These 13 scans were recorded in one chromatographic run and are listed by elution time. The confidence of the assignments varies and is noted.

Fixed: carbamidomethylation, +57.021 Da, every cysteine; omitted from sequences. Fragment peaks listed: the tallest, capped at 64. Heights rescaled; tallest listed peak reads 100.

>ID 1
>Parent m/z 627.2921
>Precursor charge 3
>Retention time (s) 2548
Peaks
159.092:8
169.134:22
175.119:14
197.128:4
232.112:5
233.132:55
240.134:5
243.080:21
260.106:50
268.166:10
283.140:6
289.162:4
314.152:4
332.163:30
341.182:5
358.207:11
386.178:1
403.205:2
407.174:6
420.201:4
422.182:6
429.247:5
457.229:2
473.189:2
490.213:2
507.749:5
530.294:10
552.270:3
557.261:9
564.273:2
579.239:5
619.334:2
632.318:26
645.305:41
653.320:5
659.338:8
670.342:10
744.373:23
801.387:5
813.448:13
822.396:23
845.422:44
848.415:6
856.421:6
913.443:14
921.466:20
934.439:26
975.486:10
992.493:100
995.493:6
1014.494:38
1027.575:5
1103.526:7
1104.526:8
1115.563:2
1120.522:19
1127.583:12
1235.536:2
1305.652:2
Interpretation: VCQAN[Deamidated]GKWSGGTPICSR as its M+1 isotope
ID confidence: medium, 80%
Alternatives: something else (very low, 20%)
Annotation:
W immonium 159.092
y1+ 175.119
a2+ 232.112
b2+ 260.106
y3+ 422.182
y5+ 632.318
y12++ 653.320
y9+ 934.439
y10+ 1120.522

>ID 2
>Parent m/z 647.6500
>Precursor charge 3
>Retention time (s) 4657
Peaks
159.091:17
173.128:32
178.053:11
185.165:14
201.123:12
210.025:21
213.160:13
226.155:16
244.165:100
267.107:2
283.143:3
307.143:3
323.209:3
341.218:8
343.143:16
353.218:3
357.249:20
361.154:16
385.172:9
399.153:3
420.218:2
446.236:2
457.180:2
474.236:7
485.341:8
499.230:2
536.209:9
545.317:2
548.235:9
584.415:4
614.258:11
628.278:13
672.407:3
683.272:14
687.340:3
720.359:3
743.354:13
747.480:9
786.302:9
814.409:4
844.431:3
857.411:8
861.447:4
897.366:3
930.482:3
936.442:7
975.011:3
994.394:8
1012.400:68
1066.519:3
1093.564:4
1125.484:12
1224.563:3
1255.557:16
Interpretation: MTQLVIPEGDHFVDDPK
ID confidence: fairly high, 90%
Intensity explained: 37%
Annotation:
y2-H2O+ 226.155
y2+ 244.165
internal QLV 341.218
b3-H2O+ 343.143
b3+ 361.154
internal PEGD 399.153
internal GDHF 457.180
b4+ 474.236
internal DHFV 499.230
internal PEGDH 536.209
y11++ 628.278
y6+ 720.359
y7+ 857.411
b10-H2O+ 1066.519
y11+ 1255.557

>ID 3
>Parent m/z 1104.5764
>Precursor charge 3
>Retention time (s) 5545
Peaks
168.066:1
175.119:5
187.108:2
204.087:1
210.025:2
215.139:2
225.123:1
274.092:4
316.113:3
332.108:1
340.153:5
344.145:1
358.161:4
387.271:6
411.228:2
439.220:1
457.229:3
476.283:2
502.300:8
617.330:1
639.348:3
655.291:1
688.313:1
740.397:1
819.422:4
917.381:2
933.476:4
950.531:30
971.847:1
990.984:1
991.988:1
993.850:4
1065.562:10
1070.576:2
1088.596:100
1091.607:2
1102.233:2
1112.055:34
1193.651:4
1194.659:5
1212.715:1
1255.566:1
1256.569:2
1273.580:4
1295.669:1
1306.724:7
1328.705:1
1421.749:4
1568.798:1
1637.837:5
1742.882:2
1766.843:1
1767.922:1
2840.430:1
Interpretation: IFNIRPYRYM[Oxidation]GPISQGEALGYLLPLQER as its M+1 isotope
ID confidence: low, 55%
Alternatives: something else (low, 45%)
Annotation:
y1+ 175.119
b13++ 819.422
y9-H2O+ 1070.576
y9+ 1088.596
b19++ 1112.055
b27++ 1568.798
b13+ 1637.837

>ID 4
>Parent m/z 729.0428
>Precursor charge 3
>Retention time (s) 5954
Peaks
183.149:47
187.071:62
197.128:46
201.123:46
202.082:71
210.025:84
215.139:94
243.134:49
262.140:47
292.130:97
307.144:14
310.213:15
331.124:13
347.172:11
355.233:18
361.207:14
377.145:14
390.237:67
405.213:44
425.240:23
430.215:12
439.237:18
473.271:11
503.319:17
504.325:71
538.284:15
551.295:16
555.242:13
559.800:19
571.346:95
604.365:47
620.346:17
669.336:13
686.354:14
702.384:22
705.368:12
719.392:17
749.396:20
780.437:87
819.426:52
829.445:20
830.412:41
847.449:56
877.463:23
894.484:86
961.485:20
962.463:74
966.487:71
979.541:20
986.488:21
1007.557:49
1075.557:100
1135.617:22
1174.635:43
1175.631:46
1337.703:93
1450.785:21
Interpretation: SGGEYQLIYVLN[Deamidated]QDTIKDK
ID confidence: high, 98%
Intensity explained: 37%
Annotation:
b3+ 202.082
y2+ 262.140
b4+ 331.124
internal QLI 355.233
y3+ 390.237
internal YQL 405.213
y4+ 503.319
y9++ 538.284
y5+ 604.365
y6+ 719.392
y7-H2O+ 829.445
b8-H2O+ 830.412
y7+ 847.449
y8+ 962.463
y9+ 1075.557
y10+ 1174.635
y10+ iso1 1175.631
y11+ 1337.703
y12+ 1450.785

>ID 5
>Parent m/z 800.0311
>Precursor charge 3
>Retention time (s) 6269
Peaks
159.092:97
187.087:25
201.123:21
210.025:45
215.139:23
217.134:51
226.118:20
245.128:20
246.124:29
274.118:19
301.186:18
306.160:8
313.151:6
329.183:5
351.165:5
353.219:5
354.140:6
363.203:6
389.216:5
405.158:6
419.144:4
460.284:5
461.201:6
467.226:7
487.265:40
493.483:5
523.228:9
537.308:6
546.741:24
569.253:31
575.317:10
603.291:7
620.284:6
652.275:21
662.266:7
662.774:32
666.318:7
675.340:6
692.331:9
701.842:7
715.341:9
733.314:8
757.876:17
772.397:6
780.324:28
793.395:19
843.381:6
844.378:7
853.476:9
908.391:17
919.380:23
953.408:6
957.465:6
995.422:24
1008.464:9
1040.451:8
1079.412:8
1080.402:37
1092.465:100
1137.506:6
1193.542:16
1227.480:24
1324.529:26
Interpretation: LGEQTWIEYWPSQQECTSR
ID confidence: high, 99%
Intensity explained: 34%
Annotation:
W immonium 159.092
y2-NH3+ 245.128
internal PSQ 313.151
y3+ 363.203
y4+ 523.228
y9++ 546.741
y5+ 652.275
b6+ 715.341
y6+ 780.324
y7+ 908.391
b8+ 957.465
y8+ 995.422
y9+ 1092.465

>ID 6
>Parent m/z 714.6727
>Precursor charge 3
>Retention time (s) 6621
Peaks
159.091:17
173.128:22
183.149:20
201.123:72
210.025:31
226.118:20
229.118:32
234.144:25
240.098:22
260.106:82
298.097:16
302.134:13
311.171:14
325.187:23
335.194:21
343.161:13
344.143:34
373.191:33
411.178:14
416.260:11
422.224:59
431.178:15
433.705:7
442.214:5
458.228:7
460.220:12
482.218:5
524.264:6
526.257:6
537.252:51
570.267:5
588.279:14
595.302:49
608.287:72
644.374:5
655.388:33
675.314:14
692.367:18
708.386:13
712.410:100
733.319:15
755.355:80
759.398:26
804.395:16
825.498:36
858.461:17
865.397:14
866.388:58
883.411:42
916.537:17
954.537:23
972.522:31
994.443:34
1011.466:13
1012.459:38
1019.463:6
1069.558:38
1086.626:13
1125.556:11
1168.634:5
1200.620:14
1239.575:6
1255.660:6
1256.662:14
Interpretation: MQLSQSLDNLQ[Deamidated]QFADSTSK
ID confidence: low, 55%
Alternatives: MQLSQSLDN[Deamidated]LQQFADSTSK (low, 40%)
Annotation, taking the likeliest candidate:
y3-H2O++ 159.091
internal LS-CO 173.128
internal LS 201.123
internal LD 229.118
y2+ 234.144
b2+ 260.106
y3+ 335.194
internal LDN 343.161
b3+ 373.191
y4+ 422.224
y8-NH3++ 433.705
y8++ 442.214
b4+ 460.220
y5+ 537.252
b5-H2O+ 570.267
b5+ 588.279
y6+ 608.287
b6+ 675.314
y7+ 755.355
y8-H2O+ 865.397
y8-NH3+ 866.388
y8+ 883.411
y9-H2O+ 994.443
y9+ 1012.459
y10+ 1125.556
y11+ 1239.575

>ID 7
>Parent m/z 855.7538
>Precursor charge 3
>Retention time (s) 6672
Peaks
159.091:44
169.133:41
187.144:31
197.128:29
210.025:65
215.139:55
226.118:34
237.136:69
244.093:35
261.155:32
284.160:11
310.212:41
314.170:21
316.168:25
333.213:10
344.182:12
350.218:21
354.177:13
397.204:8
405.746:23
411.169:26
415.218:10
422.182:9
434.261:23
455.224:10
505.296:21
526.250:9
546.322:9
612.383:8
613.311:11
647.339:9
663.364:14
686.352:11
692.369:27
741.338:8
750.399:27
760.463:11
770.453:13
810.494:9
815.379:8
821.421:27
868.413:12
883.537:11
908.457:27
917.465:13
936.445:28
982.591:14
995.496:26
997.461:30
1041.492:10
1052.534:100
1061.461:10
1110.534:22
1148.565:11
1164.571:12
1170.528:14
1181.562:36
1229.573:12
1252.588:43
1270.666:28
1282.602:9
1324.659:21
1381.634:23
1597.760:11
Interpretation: no reliable match

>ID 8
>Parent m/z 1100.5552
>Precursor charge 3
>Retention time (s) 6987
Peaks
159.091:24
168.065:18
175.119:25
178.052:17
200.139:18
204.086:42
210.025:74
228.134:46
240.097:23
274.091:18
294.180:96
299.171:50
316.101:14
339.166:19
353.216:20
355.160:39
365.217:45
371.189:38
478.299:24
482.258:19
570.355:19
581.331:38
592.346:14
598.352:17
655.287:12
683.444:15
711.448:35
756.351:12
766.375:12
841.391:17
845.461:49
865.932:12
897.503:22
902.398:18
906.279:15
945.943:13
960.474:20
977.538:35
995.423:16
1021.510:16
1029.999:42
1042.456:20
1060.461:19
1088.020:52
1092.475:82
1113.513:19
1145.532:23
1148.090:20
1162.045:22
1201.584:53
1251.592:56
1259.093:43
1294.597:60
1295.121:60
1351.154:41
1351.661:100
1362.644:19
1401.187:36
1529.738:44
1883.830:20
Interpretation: KLEQVLADLDDFSYGEREN[Deamidated]VGTNLNLAFK
ID confidence: low, 40%
Alternatives: KLEQVLADLDDFSYGERENVGTNLNLAFK as its M+1 isotope (very low, 35%); something else (very low, 25%)
Annotation, taking the likeliest candidate:
y2+ 294.180
internal NLA 299.171
y6++ 353.216
y3+ 365.217
y4+ 478.299
b4-NH3+ 482.258
b5-NH3+ 581.331
y5+ 592.346
b5+ 598.352
a6+ 683.444
b6+ 711.448
b8+ 897.503
y9+ 977.538
y18-H2O++ 1021.510
y19++ 1088.020
y20++ 1145.532
b20++ 1162.045
y23++ 1295.121
y24++ 1351.661
y25++ 1401.187
y27++ 1529.738

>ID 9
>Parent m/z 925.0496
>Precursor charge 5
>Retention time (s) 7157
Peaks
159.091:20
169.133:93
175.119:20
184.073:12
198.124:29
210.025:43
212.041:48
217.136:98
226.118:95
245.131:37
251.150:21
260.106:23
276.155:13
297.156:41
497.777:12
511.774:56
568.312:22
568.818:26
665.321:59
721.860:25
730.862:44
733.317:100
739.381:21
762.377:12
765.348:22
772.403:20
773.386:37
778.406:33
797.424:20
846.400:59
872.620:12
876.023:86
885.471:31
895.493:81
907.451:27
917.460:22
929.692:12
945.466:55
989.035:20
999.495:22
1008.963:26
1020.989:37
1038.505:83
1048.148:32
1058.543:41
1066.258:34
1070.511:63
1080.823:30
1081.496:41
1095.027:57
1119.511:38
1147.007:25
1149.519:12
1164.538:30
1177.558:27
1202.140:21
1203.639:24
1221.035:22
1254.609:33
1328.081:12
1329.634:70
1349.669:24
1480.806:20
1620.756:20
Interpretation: IMPQASFLQLHIVSETVADVFHDCCKDQPGHLVLPCAEEK as its M+2 isotope
ID confidence: medium, 75%
Alternatives: something else (very low, 25%)
Annotation:
a2+ 217.136
b2+ 245.131
y2+ 276.155
internal PQA 297.156
y13-NH3++ 730.862
y6+ 733.317
y13++ 739.381
y7+ 846.400
y8+ 945.466
b9-NH3+ 999.495
y17++ 1020.989
b27+++ 1048.148
y9+ 1058.543
y28+++ 1080.823
y19++ 1147.007
y12+ 1349.669
y28++ 1620.756

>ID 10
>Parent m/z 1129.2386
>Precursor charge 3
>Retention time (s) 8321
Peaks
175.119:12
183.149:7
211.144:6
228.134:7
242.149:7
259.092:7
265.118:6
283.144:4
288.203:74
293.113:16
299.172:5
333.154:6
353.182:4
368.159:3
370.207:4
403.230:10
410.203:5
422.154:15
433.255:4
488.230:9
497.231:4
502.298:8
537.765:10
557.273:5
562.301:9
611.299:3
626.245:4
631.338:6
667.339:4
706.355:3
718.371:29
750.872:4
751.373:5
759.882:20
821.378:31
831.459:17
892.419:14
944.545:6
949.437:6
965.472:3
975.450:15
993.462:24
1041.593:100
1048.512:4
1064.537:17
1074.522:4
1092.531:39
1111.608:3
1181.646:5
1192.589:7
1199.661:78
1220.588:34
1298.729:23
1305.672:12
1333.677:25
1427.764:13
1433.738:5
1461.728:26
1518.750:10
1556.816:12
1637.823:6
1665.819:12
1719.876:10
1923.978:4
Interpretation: RIYEGSDATVQLQGFYEEVASPLLSEVDLR as its M+1 isotope
ID confidence: high, 99%
Intensity explained: 96%
Annotation:
y1+ 175.119
internal PL-CO 183.149
internal PL 211.144
internal VQ 228.134
internal QL 242.149
internal EE 259.092
internal YE-CO 265.118
y2+ 288.203
internal YE 293.113
internal LQG 299.172
internal QGF 333.154
internal GFY 368.159
internal QLQ 370.207
y3+ 403.230
internal YEE 422.154
b3+ 433.255
b9-H2O++ 488.230
b9++ 497.231
y4+ 502.298
b10-H2O++ 537.765
b4+ 562.301
y5+ 631.338
b12++ 667.339
b6+ 706.355
y6+ 718.371
b14-H2O++ 750.872
b14-NH3++ 751.373
b14++ 759.882
b7+ 821.378
y7+ 831.459
b8+ 892.419
y8+ 944.545
a9+ 965.472
b9-H2O+ 975.450
b9+ 993.462
y9+ 1041.593
a10+ 1064.537
b10-H2O+ 1074.522
b10+ 1092.531
y10-NH3+ 1111.608
y11-H2O+ 1181.646
a11+ 1192.589
y11+ 1199.661
b11+ 1220.588
y12+ 1298.729
a12+ 1305.672
b12+ 1333.677
y13+ 1427.764
a13+ 1433.738
b13+ 1461.728
b14+ 1518.750
y14+ 1556.816
a15+ 1637.823
b15+ 1665.819
y15+ 1719.876
y17+ 1923.978

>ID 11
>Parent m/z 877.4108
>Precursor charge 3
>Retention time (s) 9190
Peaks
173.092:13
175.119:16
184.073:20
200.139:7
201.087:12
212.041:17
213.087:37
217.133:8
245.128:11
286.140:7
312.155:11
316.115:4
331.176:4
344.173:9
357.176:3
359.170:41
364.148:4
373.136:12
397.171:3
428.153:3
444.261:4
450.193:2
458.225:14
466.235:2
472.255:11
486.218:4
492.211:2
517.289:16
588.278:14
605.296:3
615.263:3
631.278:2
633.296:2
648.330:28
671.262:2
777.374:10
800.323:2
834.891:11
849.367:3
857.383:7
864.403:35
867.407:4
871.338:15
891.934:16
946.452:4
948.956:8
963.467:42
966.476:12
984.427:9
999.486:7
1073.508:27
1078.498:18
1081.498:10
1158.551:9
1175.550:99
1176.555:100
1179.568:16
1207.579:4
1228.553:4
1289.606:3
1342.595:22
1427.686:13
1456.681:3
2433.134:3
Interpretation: AEDGIFTDIPFNIPDVSEMGVWR with a sodium ion in place of a proton (+21.982 Da) (unlocalised)
ID confidence: fairly high, 90%
Annotation:
a2+ 173.092
y1+ 175.119
b2+ 201.087
internal PD 213.087
internal PF-CO 217.133
internal PF 245.128
internal DGI 286.140
internal PDV 312.155
b3+ 316.115
y2-NH3+ 344.173
internal PFN 359.170
b4+ 373.136
a5+ 458.225
internal IPFN 472.255
b5+ 486.218
y4+ 517.289
y10++ 588.278
a6+ 605.296
b6+ 633.296
y5+ 648.330
y6+ 777.374
y7+ 864.403
b8+ 871.338
y8-NH3+ 946.452
y16++ 948.956
y8+ 963.467
b9+ 984.427
y17++ 999.486
y9+ 1078.498
b10+ 1081.498
y10+ 1175.550
y10+ iso1 1176.555
b11+ 1228.553
b12+ 1342.595

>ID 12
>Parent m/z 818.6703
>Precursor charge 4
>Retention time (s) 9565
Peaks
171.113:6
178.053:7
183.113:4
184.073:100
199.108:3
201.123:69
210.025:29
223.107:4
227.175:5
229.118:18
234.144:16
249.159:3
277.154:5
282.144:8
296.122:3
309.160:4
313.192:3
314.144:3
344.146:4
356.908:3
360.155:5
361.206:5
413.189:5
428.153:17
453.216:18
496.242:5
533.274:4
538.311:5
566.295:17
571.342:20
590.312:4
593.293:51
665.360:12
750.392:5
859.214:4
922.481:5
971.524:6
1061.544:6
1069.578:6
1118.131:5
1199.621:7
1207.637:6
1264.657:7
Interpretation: DLDPTTVMYLLSYIYFKGKWEIPFDSK as its M+2 isotope
ID confidence: fairly high, 90%
Intensity explained: 38%
Annotation:
a2+ 201.123
b2+ 229.118
y2+ 234.144
b3+ 344.146
internal PFD 360.155
y4+ 496.242
y9-H2O++ 566.295
y5+ 593.293
b19+++ 750.392
y20++ 1264.657

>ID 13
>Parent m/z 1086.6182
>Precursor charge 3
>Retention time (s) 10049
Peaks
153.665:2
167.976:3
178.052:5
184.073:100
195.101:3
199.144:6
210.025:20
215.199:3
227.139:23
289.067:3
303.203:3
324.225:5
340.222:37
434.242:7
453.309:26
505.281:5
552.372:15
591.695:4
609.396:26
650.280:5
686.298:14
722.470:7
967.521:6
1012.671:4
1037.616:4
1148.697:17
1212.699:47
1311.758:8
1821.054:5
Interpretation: [Delta:H(2)C(2)]-SLILVGLAQNLPDSTLGDLVPLIAEALAMGVK
ID confidence: low, 40%
Alternatives: something else (low, 60%)
Annotation:
a2+ 199.144
b2+ 227.139
y3+ 303.203
internal PLI 324.225
b3+ 340.222
y4+ 434.242
b4+ 453.309
y5+ 505.281
b5+ 552.372
b6+ 609.396
b7+ 722.470
b11+ 1148.697
y12+ 1212.699
y13+ 1311.758

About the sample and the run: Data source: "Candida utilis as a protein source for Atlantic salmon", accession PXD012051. Material from Salmo salar was analysed. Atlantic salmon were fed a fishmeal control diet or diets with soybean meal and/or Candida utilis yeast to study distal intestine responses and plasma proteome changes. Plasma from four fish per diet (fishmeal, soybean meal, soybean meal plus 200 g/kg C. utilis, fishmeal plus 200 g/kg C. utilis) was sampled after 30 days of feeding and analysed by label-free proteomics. Sample conditions: material: blood plasma. Proteins were proteolysed with trypsin. The instrument in this experiment was Q Exactive.